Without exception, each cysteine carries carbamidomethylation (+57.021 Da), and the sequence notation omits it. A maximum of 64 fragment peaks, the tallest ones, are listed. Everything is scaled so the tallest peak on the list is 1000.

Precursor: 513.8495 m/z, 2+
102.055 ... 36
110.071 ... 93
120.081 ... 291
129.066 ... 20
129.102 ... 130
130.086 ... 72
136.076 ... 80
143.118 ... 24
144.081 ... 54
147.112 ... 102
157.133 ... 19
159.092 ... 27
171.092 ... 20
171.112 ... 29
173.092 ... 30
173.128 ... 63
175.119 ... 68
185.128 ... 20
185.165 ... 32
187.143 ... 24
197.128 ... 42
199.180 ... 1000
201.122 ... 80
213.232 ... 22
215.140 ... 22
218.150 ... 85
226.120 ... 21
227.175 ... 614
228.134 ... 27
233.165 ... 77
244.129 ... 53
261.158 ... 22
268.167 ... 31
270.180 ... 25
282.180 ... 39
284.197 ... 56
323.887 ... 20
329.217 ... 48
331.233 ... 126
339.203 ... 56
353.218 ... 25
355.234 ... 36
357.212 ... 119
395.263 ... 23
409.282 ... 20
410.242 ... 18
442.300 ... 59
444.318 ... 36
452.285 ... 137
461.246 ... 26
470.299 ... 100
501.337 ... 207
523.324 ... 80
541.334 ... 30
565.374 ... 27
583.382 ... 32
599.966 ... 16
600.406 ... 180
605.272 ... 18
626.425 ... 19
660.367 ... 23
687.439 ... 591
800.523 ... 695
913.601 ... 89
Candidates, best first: {"LLISVGLLAK": 0.99}
PTMs: none; Chemical formula: C49H91N11O12; Mass error: -0.4 ppm; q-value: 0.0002; Measured neutral mass: 1025.684 Da; Order not fixed by the main ion series: none
Fragment annotation: 147.112: y1 +K | 218.150: y2 +A | 331.233: y3 +L | 444.318: y4 +L | 501.337: y5 +G | 600.406: y6 +V | 687.439: y7 +S | 800.523: y8 +I | 913.601: y9 +L | 227.175: b2 +LL | 583.382: b6 | 129.102: y1-H2O | 130.086: y1-NH3 | 201.122: y2-NH3 | 409.282: b4-H2O | 565.374: b6-H2O | 199.180: a2 | 143.118: GL-CO internal | 157.133: LA-CO internal | 171.112: GL internal | 185.128: LA internal | 226.120: SVG-H2O internal | 244.129: SVG internal | 270.180: VGL internal | 284.197: GLL internal | 355.234: GLLA internal | 357.212: ISVG internal

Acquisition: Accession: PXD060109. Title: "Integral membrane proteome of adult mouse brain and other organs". Species sampled: Mus musculus. Protein digestion was performed with trypsin.